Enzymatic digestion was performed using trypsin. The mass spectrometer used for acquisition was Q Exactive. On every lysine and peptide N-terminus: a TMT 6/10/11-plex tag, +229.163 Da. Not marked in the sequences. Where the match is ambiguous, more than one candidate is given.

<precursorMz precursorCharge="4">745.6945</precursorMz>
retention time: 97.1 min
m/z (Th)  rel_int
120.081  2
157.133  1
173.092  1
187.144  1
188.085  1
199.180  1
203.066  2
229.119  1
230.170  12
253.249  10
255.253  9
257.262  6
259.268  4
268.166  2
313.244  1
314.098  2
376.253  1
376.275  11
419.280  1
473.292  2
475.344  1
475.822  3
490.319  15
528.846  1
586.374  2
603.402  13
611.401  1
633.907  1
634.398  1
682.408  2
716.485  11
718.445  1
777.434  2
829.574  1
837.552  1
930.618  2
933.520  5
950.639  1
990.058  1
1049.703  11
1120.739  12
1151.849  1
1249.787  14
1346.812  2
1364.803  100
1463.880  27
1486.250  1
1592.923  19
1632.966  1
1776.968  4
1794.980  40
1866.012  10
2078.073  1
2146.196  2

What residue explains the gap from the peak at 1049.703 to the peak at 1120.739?
Gap 71.036: alanine (A), residue mass 71.037.

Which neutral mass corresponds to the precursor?
2978.749 Da, which is the difference m/z − 1.00728 multiplied by 4.

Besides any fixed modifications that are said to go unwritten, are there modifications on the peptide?
No, there is none to report.

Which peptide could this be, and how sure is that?
QRPLLIVAEDVESDALATLILNK, probability 99%

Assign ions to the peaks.
376.275 [y1], 490.319 [y2], 603.402 [y3], 716.485 [y4], 829.574 [y5], 930.618 [y6], 837.552 [b5], 419.280 [b5++], 950.639 [b6], 475.822 [b6++], 1049.703 [b7], 1120.739 [b8], 1249.787 [b9], 1364.803 [b10], 1463.880 [b11], 1592.923 [b12], 1794.980 [b14], 1866.012 [b15], 933.520 [b15++], 990.058 [b16++], 473.292 [y2-NH3], 586.374 [y3-NH3], 1346.812 [b10-H2O], 1776.968 [b14-H2O], 173.092 [internal AT], 203.066 [internal SD], 229.119 [internal VE], 230.170 [tag ion]

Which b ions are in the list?
b5, b6, b7, b8, b9, b10, b11, b12, b14, b15 and b16.

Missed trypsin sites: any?
No, none.

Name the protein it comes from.
Chaperonin cpn60 (KIW84_055790, A0A9D4WWI8, Pisum sativum), residues 618 to 640; it is shared, with other genes numbering 4.